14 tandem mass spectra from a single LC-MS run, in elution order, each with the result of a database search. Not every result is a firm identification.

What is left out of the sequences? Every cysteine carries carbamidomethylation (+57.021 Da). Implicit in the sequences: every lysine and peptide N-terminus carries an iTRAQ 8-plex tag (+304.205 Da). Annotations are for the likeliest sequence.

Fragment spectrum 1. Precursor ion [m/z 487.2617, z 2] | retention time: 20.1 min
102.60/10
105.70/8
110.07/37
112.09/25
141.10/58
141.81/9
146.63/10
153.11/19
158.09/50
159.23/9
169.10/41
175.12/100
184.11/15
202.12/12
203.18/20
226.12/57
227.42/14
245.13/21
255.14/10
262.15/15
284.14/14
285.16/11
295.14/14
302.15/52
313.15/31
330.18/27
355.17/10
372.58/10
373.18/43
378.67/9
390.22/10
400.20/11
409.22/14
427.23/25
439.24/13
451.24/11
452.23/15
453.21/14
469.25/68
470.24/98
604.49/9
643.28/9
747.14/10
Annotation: nothing assigned
Putative peptide: unknown

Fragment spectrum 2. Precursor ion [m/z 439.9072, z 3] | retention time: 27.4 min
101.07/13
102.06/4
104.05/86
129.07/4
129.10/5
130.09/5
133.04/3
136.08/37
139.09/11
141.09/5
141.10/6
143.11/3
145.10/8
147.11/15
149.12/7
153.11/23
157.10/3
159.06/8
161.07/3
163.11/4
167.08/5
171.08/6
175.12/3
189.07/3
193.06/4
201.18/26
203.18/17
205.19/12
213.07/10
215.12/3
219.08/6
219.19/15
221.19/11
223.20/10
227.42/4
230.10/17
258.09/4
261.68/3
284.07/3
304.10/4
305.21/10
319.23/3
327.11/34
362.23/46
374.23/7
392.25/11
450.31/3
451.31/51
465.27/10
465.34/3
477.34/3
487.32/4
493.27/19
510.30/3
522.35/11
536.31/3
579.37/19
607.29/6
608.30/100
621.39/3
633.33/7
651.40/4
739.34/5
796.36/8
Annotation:
451.31	y1
522.35	y2
261.68	y2++
579.37	y3
362.23	b1
493.27	b2
608.30	b3
739.34	b4
796.36	b5
101.07	internal GA-CO
129.07	internal GA
161.07	internal MG-CO
189.07	internal MG
104.05	immonium M
305.21	whole tag
Putative peptide: GMDMGAK, 99%
PTMs: only the fixed ones | Calculated monoisotopic mass: 1316.7042 Da | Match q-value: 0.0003

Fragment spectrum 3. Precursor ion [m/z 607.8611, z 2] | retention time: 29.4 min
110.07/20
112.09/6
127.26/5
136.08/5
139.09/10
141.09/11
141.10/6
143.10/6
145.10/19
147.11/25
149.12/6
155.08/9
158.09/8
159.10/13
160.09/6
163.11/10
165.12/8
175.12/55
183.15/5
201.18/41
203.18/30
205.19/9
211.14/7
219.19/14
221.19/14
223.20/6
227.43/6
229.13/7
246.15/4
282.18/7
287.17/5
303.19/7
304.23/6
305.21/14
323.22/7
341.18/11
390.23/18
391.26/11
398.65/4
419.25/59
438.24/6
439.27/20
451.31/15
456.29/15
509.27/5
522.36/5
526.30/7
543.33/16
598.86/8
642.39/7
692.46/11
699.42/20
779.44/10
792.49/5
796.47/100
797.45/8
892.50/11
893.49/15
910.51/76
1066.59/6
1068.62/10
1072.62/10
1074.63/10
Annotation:
175.12	y1
456.29	y4
543.33	y5
642.39	y6
699.42	y7
796.47	y8
419.25	b1
158.09	y1-NH3
229.13	y2-NH3
439.27	y4-NH3
526.30	y5-NH3
779.44	y8-NH3
390.23	y8-NH3++
391.26	a1
598.86	parent-H2O++
282.18	internal PLA
341.18	internal PGVS
438.24	internal PGVSP
112.09	immonium R-NH3
305.21	whole tag
Putative peptide: NPGVSPLAR, 95%
PTMs: only the fixed ones | Calculated monoisotopic mass: 1213.7086 Da | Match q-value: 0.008

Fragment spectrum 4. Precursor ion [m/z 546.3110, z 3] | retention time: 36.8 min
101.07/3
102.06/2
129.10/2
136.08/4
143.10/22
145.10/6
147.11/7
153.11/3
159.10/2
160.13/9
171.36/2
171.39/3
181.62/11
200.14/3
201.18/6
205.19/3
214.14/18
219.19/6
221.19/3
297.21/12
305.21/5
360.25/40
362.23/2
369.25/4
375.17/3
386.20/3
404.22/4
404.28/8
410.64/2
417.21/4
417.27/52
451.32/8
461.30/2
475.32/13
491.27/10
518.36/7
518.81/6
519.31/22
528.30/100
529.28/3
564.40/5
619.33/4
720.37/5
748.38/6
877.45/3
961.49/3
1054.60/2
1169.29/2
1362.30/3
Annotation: nothing assigned
Putative peptide: not identified

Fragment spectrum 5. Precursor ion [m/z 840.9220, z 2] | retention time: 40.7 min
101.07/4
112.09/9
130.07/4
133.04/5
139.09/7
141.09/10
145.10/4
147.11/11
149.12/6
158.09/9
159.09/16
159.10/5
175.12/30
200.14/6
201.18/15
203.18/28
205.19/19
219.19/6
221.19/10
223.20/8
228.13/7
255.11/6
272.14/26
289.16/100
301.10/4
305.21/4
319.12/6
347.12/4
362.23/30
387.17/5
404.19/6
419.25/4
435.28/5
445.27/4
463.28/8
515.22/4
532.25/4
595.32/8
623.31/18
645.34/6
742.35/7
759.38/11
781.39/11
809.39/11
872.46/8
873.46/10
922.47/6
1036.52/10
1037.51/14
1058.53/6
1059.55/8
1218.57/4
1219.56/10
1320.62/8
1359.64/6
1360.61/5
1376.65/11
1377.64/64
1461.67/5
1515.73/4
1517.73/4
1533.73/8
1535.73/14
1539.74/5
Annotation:
175.12	y1
289.16	y2
404.19	y3
532.25	y4
645.34	y5
759.38	y6
872.46	y7
1058.53	y8
1218.57	y9
362.23	b1
463.28	b2
623.31	b3
809.39	b4
922.47	b5
1036.52	b6
158.09	y1-NH3
272.14	y2-NH3
387.17	y3-NH3
515.22	y4-NH3
742.35	y6-NH3
445.27	b2-H2O
435.28	a2
595.32	a3
200.14	internal LN-CO
228.13	internal LN
347.12	internal CW
101.07	immonium Q
112.09	immonium R-NH3
133.04	immonium C(cam)
159.09	immonium W
Putative peptide: GTCWLNIQDNR, 99%
PTMs: only the fixed ones | Calculated monoisotopic mass: 1679.8356 Da | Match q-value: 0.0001

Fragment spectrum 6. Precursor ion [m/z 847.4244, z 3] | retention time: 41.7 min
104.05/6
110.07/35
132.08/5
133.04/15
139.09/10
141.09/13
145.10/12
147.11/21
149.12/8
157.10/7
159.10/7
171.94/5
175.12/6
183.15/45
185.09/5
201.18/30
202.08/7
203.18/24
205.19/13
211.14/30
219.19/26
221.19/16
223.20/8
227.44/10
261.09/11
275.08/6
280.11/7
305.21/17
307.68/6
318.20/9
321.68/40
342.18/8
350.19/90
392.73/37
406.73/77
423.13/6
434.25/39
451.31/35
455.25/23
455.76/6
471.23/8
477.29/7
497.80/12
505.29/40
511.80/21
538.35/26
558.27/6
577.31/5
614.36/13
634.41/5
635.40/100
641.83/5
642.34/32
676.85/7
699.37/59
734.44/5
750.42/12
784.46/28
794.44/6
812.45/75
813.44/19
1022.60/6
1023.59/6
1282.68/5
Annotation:
451.31	y1
538.35	y2
635.40	y3
318.20	y3++
750.42	y4
434.25	b1
505.29	b2
642.34	b3
321.68	b3++
699.37	b4
350.19	b4++
812.45	b5
406.73	b5++
455.25	b6++
1022.60	b7
511.80	b7++
577.31	b8++
1282.68	b9
641.83	b9++
794.44	b5-H2O
477.29	a2
614.36	a3
784.46	a5
183.15	internal LP-CO
202.08	internal SN
211.14	internal LP
342.18	internal PIM
423.13	internal CFD
471.23	internal PIME
104.05	immonium M
110.07	immonium H
133.04	immonium C(cam)
305.21	whole tag
Putative peptide: EAHGLPIMESNCFDPSK, 99%
PTMs: only the fixed ones | Calculated monoisotopic mass: 2539.2661 Da | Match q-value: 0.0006

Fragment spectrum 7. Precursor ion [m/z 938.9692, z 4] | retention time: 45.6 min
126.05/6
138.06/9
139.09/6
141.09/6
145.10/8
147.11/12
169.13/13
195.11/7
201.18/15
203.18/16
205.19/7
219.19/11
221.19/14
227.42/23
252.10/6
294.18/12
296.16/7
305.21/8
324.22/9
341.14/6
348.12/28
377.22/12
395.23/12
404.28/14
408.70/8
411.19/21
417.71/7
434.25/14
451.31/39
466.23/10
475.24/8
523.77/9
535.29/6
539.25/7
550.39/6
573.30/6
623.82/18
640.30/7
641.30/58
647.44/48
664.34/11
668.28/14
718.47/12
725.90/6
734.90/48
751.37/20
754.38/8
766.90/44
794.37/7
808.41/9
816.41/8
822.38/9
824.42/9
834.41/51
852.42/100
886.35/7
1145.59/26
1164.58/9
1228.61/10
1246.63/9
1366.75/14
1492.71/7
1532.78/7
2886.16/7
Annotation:
451.31	y1
550.39	y2
647.44	y3
324.22	y3++
718.47	y4
1532.78	y11
766.90	y11++
434.25	b1
535.29	b2
664.34	b3
751.37	b4
852.42	b5
1145.59	b8
1246.63	b9
1492.71	b11
734.90	y11-CH4SO++
834.41	b5-H2O
1228.61	b9-H2O
195.11	internal PP
294.18	internal PPV
296.16	internal TPP
348.12	internal TMD
395.23	internal TPPV
668.28	internal PPTDQE
Putative peptide: ETESTPPVTMDLASAEGTVPPTDQEM(ox)APVK, 90%
PTMs: oxidation on M26 | Calculated monoisotopic mass: 3751.8633 Da | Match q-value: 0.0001

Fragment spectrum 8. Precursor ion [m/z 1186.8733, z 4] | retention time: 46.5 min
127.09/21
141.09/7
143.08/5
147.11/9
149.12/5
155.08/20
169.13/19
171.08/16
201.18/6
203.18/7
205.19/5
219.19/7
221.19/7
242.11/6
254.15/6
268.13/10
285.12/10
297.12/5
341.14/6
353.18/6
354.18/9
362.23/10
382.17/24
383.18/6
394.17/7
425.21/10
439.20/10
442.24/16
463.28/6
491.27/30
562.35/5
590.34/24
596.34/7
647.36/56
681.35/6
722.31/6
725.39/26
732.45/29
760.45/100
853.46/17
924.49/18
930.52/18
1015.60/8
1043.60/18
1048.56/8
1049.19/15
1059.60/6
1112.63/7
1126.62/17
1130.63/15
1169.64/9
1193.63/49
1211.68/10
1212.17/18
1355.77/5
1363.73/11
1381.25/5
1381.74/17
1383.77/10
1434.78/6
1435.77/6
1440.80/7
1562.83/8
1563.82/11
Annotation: nothing assigned
Putative peptide: not identified

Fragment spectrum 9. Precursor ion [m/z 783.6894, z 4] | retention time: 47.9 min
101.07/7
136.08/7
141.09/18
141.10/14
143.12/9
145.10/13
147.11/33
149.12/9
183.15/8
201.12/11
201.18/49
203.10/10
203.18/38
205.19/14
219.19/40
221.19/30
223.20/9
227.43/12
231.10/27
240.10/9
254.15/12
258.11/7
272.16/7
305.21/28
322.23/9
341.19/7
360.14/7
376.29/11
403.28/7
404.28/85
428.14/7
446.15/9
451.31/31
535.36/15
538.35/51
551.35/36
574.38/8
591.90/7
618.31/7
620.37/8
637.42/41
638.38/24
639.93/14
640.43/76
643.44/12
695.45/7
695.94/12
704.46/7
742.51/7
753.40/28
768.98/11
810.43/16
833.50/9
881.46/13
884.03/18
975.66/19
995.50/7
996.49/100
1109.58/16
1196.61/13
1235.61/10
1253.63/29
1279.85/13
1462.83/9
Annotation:
451.31	y1
538.35	y2
637.42	y3
535.36	y4++
591.90	y5++
1279.85	y6
640.43	y6++
704.46	y7++
768.98	y8++
833.50	y9++
884.03	y10++
404.28	b1
551.35	b2
995.50	b7
695.45	y7-H2O++
695.94	y7-NH3++
620.37	b3-H2O
1235.61	b10-NH3
376.29	a1
360.14	internal TEE
643.44	internal PLK
742.51	internal PLKV
101.07	immonium Q
305.21	whole tag
Putative peptide: VFSNGADLSGITEEQPLKVSK, 90%
PTMs: only the fixed ones | Calculated monoisotopic mass: 3130.7642 Da | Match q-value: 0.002 | From protein: Serpin family A member 1 (SERPINA1, A0A452FJ07)

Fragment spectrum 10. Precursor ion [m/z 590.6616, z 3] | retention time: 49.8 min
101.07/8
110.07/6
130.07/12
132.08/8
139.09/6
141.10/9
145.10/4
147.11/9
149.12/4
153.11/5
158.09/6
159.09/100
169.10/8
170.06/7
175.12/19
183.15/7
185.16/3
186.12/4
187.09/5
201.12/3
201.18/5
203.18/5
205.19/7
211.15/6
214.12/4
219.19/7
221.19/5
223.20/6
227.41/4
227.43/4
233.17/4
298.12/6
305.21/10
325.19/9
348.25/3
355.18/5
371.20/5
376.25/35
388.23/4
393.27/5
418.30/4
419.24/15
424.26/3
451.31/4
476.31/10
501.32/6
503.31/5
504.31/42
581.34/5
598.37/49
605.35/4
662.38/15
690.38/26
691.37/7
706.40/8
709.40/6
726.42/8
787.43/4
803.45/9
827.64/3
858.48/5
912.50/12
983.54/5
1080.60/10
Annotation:
175.12	y1
388.23	y3
501.32	y4
598.37	y5
726.42	y6
912.50	y7
983.54	y8
1080.60	y9
376.25	b1
504.31	b2
690.38	b3
787.43	b4
858.48	b5
158.09	y1-NH3
371.20	y3-NH3
581.34	y5-NH3
709.40	y6-NH3
348.25	a1
476.31	a2
662.38	a3
141.10	internal PA-CO
169.10	internal PA
183.15	internal PL-CO
186.12	internal NV-CO
211.15	internal PL
214.12	internal NV
325.19	internal PLN
355.18	internal WPA
424.26	internal PLNV
101.07	immonium Q
159.09	immonium W
305.21	whole tag
Putative peptide: AQWPAWQPLNVR, 99%
PTMs: only the fixed ones | Calculated monoisotopic mass: 1768.9680 Da | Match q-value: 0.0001

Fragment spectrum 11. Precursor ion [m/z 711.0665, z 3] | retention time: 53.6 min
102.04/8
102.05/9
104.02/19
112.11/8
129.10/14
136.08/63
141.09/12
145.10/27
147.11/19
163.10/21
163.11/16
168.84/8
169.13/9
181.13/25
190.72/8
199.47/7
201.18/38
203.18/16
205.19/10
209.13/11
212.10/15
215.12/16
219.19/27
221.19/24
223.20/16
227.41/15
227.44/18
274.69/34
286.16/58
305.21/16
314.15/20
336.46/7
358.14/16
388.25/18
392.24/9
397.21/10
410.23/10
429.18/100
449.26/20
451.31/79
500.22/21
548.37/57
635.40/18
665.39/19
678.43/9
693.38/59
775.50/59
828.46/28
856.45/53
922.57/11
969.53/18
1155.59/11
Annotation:
451.31	y1
548.37	y2
274.69	y2++
635.40	y3
392.24	b1
449.26	b2
693.38	b4
856.45	b5
969.53	b6
1155.59	b8
102.05	immonium E
136.08	immonium Y
Putative peptide: SGPFYLEGLDLSPK, 99%
PTMs: only the fixed ones | Calculated monoisotopic mass: 2130.1822 Da | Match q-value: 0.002

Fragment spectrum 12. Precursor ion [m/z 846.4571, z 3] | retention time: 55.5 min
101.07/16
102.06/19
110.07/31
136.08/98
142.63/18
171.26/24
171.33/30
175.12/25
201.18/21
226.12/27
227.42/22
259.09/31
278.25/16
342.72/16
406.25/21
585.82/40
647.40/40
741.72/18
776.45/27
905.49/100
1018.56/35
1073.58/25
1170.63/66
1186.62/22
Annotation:
175.12	y1
1073.58	y9
1170.63	y10
585.82	y10++
647.40	b3
776.45	b4
905.49	b5
1018.56	b6
226.12	internal PQ
259.09	internal EE
101.07	immonium Q
102.06	immonium E
136.08	immonium Y
Putative peptide: TQLEEIVSYPPQQTISMLR, 90%
PTMs: only the fixed ones | Calculated monoisotopic mass: 2536.3514 Da | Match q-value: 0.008

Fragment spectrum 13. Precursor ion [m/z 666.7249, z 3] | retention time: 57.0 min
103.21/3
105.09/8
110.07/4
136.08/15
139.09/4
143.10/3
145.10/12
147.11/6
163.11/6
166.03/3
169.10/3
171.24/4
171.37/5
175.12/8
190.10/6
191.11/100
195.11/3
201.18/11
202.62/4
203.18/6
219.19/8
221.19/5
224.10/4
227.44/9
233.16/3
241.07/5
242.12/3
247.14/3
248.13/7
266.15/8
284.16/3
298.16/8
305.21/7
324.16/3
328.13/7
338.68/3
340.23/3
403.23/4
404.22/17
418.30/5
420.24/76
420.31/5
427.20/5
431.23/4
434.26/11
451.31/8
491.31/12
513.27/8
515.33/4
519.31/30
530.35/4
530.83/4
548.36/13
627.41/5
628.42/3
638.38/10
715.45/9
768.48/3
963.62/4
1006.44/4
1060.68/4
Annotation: nothing assigned
Putative peptide: unknown

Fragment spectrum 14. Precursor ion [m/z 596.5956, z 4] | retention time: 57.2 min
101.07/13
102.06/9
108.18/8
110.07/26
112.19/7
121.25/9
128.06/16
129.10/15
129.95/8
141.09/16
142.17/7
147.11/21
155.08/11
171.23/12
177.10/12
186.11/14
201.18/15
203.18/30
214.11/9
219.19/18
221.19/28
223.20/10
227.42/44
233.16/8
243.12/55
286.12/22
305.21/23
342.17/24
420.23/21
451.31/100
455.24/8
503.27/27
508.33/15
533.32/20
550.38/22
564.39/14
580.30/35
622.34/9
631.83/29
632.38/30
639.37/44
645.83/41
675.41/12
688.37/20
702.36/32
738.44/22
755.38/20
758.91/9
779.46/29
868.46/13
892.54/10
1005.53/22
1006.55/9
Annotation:
451.31	y1
550.38	y2
755.38	b4
868.46	b5
1005.53	b6
503.27	b6++
580.30	b8++
645.83	b9++
702.36	b10++
758.91	b11++
102.06	immonium E
110.07	immonium H
305.21	whole tag
Putative peptide: SFSEIHPGMLLIGFVK, 98%
PTMs: only the fixed ones | Calculated monoisotopic mass: 2382.3595 Da | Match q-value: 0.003 | From protein: Protein RRP5 homolog (PDCD11, A0A8C2R1B4)

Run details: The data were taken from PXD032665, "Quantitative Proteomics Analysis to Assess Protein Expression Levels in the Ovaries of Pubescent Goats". In terms of species, the sample is from Capra hircus. Sample details: strain: Anhui white goat; material: ovary; itraq mix: prepubertal and pubertal ovaries. Protease for the digest: trypsin. Instrument = Q Exactive HF.